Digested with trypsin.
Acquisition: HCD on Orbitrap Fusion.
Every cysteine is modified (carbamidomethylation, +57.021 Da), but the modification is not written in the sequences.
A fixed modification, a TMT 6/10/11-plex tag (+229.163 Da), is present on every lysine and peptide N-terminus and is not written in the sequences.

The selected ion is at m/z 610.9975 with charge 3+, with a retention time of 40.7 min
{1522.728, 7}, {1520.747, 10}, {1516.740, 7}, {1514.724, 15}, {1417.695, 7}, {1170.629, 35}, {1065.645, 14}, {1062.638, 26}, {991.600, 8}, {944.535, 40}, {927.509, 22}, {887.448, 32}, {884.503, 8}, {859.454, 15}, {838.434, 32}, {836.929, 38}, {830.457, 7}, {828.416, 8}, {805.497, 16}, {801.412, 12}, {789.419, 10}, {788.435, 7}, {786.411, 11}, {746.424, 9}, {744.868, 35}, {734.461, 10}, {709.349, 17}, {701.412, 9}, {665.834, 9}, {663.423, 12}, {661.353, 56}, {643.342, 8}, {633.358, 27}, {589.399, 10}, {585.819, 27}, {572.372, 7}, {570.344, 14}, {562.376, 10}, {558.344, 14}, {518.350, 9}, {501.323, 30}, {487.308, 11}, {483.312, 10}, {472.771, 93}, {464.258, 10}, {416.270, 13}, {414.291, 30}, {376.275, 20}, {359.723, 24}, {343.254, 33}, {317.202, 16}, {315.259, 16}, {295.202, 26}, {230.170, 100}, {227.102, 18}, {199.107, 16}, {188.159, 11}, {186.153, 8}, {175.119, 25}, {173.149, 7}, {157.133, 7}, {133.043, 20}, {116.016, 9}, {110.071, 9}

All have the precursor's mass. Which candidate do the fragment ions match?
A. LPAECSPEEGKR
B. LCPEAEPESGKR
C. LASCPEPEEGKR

Answer: C
Per candidate, the matched b and y ions number 9 for A, 5 for B and 17 for C.

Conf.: 99%
Fragment annotation:
intact tag: 230.170
y6^2: 472.771
b4: 661.353
y6: 944.535
y11^2: 744.868
y8: 1170.629
b1: 343.254
b6: 887.448
b2: 414.291
b3: 501.323
y8^2: 585.819
a4: 633.358
y3^2: 295.202
y1: 175.119
y4^2: 359.723
y6-NH3: 927.509
imm C(cam): 133.043
internal PE: 227.102
y10^2: 709.349
internal PE-CO: 199.107
a1: 315.259
a6: 859.454
b3-H2O: 483.312
y3: 589.399
y6-NH3^2: 464.258
y4-NH3: 701.412
y9^2: 665.834
b4-H2O: 643.342
y5-NH3: 830.457
y10: 1417.695
y3-NH3: 572.372